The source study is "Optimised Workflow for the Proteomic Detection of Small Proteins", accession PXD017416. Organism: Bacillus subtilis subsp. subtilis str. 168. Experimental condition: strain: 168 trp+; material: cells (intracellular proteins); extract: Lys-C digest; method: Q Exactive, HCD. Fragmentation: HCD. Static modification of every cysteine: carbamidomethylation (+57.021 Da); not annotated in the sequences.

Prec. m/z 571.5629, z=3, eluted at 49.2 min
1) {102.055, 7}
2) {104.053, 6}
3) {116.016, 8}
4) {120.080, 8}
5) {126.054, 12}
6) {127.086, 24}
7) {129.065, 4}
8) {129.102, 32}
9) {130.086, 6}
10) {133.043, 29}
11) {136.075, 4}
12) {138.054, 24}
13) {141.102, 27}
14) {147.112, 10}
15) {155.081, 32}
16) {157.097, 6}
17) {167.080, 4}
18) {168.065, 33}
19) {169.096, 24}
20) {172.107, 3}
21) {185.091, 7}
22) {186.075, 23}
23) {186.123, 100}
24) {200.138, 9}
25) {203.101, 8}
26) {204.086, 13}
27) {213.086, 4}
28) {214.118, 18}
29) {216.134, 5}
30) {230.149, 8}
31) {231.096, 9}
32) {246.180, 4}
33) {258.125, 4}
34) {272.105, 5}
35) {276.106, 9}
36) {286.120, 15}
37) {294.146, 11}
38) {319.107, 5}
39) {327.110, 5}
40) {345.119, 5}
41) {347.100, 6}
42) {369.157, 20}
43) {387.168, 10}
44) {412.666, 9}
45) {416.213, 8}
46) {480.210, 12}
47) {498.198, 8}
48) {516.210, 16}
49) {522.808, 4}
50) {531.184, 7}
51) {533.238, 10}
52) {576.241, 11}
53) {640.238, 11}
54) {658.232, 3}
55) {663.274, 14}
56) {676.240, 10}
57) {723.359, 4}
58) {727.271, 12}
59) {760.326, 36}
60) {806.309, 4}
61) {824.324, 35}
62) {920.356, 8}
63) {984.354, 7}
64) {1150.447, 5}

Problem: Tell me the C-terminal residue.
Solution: That is lysine (K).

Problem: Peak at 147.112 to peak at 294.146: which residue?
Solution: It works out to 147.034, which fits methionine (M) with oxidation (residue mass 147.035).

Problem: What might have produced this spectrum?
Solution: NVPGMTECPSCGEM[Oxidation]K 99%

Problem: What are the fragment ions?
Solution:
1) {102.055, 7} immonium E
2) {104.053, 6} immonium M
3) {116.016, 8} unknown
4) {120.080, 8} unknown
5) {126.054, 12} unknown
6) {127.086, 24} unknown
7) {129.065, 4} unknown
8) {129.102, 32} y1-H2O
9) {130.086, 6} y1-NH3
10) {133.043, 29} immonium C(cam)
11) {136.075, 4} unknown
12) {138.054, 24} unknown
13) {141.102, 27} unknown
14) {147.112, 10} y1
15) {155.081, 32} unknown
16) {157.097, 6} unknown
17) {167.080, 4} unknown
18) {168.065, 33} unknown
19) {169.096, 24} unknown
20) {172.107, 3} unknown
21) {185.091, 7} unknown
22) {186.075, 23} unknown
23) {186.123, 100} a2
24) {200.138, 9} unknown
25) {203.101, 8} unknown
26) {204.086, 13} unknown
27) {213.086, 4} unknown
28) {214.118, 18} b2
29) {216.134, 5} unknown
30) {230.149, 8} y2-CH4SO
31) {231.096, 9} unknown
32) {246.180, 4} unknown
33) {258.125, 4} unknown
34) {272.105, 5} unknown
35) {276.106, 9} unknown
36) {286.120, 15} int(PGM)
37) {294.146, 11} y2
38) {319.107, 5} unknown
39) {327.110, 5} int(CPS-H2O)
40) {345.119, 5} int(CPS)
41) {347.100, 6} int(CGE)
42) {369.157, 20} unknown
43) {387.168, 10} int(PGMT)
44) {412.666, 9} y7++
45) {416.213, 8} y4-CH4SO
46) {480.210, 12} y4
47) {498.198, 8} unknown
48) {516.210, 16} int(PGMTE)
49) {522.808, 4} unknown
50) {531.184, 7} int(PSCGE)
51) {533.238, 10} unknown
52) {576.241, 11} y5-CH4SO
53) {640.238, 11} y5
54) {658.232, 3} unknown
55) {663.274, 14} y6-CH4SO
56) {676.240, 10} int(PGMTEC)
57) {723.359, 4} unknown
58) {727.271, 12} y6
59) {760.326, 36} y7-CH4SO
60) {806.309, 4} y7-H2O
61) {824.324, 35} y7
62) {920.356, 8} y8-CH4SO
63) {984.354, 7} y8
64) {1150.447, 5} y10-CH4SO